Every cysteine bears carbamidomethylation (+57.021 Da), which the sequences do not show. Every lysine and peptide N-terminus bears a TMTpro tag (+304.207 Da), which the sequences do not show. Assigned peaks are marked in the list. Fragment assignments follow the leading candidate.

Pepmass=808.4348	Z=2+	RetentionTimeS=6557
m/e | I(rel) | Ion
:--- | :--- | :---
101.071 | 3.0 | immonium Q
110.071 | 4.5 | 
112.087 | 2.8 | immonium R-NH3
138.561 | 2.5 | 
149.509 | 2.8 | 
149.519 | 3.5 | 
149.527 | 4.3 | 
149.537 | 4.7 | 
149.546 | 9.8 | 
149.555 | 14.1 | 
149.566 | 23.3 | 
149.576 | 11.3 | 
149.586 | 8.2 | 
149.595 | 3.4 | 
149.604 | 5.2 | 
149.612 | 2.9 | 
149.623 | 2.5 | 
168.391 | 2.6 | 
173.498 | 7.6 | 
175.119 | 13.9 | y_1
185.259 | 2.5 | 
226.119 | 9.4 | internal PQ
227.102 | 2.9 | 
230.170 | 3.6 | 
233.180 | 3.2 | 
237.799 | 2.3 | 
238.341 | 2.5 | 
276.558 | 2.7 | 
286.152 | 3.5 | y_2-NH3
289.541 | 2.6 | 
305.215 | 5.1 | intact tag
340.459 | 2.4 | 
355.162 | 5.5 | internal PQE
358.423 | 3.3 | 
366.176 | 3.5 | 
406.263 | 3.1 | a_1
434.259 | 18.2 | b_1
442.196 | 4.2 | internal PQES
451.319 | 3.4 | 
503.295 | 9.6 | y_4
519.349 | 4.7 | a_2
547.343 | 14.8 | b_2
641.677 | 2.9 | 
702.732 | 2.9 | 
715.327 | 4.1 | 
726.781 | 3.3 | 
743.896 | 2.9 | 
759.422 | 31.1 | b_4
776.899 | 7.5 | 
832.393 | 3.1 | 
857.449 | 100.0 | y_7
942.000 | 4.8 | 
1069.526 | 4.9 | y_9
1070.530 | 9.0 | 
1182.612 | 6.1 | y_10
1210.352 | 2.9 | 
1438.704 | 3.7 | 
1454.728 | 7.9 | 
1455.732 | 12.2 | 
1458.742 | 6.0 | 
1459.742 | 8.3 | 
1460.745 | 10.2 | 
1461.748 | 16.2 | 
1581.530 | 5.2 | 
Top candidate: ELPDPQESIQR
Assignment confidence: 99%
Alternatives: -
Modifications: only the fixed ones; Elemental formula: C63[13C]7H115N17[15N]2O24; Calculated monoisotopic mass: 1614.8538 Da; Bonds covered: 5 of 10; Protein match: Serotransferrin (TF, Q29443); Protein positions: 156-166; Protein's organism: Bos taurus; Order not fixed by the main ion series: P3-D4, P5-E7, S8-Q10

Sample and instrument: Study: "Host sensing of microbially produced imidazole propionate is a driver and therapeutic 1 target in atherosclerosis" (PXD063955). Sample origin: Mus musculus. Digestion: trypsin. Mass spectrometer Orbitrap Fusion, fragmentation HCD.